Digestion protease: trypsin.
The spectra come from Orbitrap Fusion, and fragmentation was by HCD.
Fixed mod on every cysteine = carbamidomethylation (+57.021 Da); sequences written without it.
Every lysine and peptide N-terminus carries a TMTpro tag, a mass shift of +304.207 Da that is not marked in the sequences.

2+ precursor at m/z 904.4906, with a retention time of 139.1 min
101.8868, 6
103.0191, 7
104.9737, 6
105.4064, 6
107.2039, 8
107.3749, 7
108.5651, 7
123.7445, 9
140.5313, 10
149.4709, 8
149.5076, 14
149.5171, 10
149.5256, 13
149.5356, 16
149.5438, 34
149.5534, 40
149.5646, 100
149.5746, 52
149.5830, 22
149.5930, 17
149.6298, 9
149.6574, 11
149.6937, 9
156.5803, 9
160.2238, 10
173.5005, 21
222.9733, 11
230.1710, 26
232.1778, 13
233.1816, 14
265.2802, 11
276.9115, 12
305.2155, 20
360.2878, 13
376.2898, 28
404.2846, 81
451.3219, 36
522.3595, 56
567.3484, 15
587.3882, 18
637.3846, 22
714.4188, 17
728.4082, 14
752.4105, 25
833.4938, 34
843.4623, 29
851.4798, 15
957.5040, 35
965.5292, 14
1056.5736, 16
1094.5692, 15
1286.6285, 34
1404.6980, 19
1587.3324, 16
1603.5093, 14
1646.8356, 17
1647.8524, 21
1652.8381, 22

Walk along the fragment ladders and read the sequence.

The precursor ion (m/z 904.4906, charge 2+) has a neutral mass of 1806.967 Da.

y series read C-terminus first; origin at water plus a proton (19.018):
y1 451.3219: +432.3041 = K(+304.21)
y2 522.3595: +71.0376 = A
y3 637.3846: +115.0251 = D
y4 752.4105: +115.0259 = D
y5 851.4798: +99.0693 = V
y6 965.5292: +114.0494 = N
y7 1094.5692: +129.0400 = E
y9 1404.6980: +310.1288 = possibly F + Y
From the final y ion to the full peptide (MH+): 403.28 = V with the terminal +304.21

Start at 1.007 (a proton) and follow the b series from the N-terminus:
b1 404.2846: +403.2773 = V with the terminal +304.21
b2 567.3484: +163.0638 = Y
b3 714.4188: +147.0704 = F
b4 843.4623: +129.0435 = E
b5 957.5040: +114.0417 = N
b6 1056.5736: +99.0696 = V
b8 1286.6285: +230.0549 = perhaps D + D
Last b ion to whole peptide (MH+, less water): 503.33 = possibly A + K(+304.21)

The matching peptide is VYFENVDDAK; 1806.965 Da is its calculated mass.

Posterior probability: 99%
Fragment assignments: 305.2155 (tag ion) | 376.2898 (a1+) | 404.2846 (b1+) | 451.3219 (y1+) | 522.3595 (y2+) | 567.3484 (b2+) | 637.3846 (y3+) | 714.4188 (b3+) | 752.4105 (y4+) | 843.4623 (b4+) | 851.4798 (y5+) | 957.5040 (b5+) | 965.5292 (y6+) | 1056.5736 (b6+) | 1094.5692 (y7+) | 1286.6285 (b8+) | 1404.6980 (y9+)